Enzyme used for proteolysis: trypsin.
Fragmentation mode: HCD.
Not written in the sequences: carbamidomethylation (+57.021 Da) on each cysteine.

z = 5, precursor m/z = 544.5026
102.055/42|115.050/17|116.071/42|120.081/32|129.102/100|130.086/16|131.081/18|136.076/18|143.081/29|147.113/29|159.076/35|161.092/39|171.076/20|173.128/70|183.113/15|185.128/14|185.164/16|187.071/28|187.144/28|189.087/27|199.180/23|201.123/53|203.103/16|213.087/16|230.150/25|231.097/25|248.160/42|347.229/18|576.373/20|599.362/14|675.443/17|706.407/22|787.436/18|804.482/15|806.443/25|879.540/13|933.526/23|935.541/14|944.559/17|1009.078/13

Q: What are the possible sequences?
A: ISTGGGETEETLKKLLQEEVTKVTK
Reliability: 99%
Alternatives: n/a

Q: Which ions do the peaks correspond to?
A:
y1: 147.113
y2: 248.160
y3: 347.229
y5: 576.373
y6: 675.443
y7: 804.482
y8: 933.526
y15++: 879.540
y18+++: 706.407
y21+++: 787.436
y22+++: 806.443
b2: 201.123
y1-H2O: 129.102
y1-NH3: 130.086
y2-H2O: 230.150
y2-NH3++: 116.071
y16-NH3++: 935.541
b2-H2O: 183.113
a2: 173.128
int(GG): 115.050
int(TG-CO): 131.081
int(TG): 159.076
int(ST-CO): 161.092
int(ST-H2O): 171.076
int(GE): 187.071
int(ST): 189.087
int(ET-CO): 203.103
int(ET-H2O): 213.087
int(ET): 231.097
imm E: 102.055

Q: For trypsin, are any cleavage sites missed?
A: 3, namely after K13, K14 and K22.

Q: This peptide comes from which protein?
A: Periostin (POSTN, Q15063), residues 765 to 789.

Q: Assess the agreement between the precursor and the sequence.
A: A theoretical m/z of 544.5012 puts the error at +2.5 ppm.